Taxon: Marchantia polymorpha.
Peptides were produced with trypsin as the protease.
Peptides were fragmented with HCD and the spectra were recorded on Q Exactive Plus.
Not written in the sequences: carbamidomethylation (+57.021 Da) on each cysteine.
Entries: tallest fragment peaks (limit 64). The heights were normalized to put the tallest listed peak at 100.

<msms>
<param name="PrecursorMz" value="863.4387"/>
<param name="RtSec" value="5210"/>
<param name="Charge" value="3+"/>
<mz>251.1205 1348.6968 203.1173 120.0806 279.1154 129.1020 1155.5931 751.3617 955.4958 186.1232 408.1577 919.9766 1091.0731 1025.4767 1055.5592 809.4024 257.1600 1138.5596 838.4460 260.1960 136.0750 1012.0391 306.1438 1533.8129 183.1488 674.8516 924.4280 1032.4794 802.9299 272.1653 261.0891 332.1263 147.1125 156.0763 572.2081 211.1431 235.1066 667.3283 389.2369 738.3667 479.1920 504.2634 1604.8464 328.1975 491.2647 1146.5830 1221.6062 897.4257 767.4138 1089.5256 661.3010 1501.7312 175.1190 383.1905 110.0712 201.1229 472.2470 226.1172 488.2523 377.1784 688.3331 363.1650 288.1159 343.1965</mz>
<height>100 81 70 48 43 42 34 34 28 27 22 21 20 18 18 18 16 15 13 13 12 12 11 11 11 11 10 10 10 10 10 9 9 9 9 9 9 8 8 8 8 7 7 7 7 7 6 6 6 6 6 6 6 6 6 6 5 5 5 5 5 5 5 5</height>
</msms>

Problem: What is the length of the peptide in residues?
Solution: Its length is 24 residues.

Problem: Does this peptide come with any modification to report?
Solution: No, none to report.

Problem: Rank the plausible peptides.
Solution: FMEASLAYAAGKPILTDAAYDELK
ID confidence: 0.99

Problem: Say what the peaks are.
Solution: immonium F 120.08; y1-H2O 129.10; immonium Y 136.08; y1 147.11; internal PI-CO 183.15; internal GK 186.12; internal SL 201.12; internal PI 211.14; internal AY 235.11; a2 251.12; internal AGK 257.16; y2 260.20; internal ME 261.09; b2 279.12; internal EAS 288.12; internal AYA 306.14; internal AAGK 328.20; internal MEA 332.13; internal ASLA 343.20; internal YAAG 363.17; internal AYAA 377.18; y3 389.24; b3 408.16; b4 479.19; y4 504.26; b6-H2O 661.30; y5 667.33; y12 2+ 674.85; y6 738.37; y14 2+ 767.41; y15 2+ 802.93; y7 809.40; y16 2+ 838.45; y17 2+ 919.98; y8 924.43; y18 2+ 955.50; y19 2+ 1012.04; y9 1025.48; y20 2+ 1055.56; y21 2+ 1091.07; y10 1138.56; y22-H2O 2+ 1146.58; y22 2+ 1155.59; b23 2+ 1221.61; y12 1348.70; y14 1533.81; y15 1604.85

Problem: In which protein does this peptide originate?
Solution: PGR5-like protein 1A, chloroplastic (Mp_5g09890, A0AAF6BGR2), residues 150 to 173; the same sequence is also encoded elsewhere (other genes: 1).

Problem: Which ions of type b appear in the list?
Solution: b2, b3, b4 and b23.

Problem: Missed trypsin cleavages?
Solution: None present.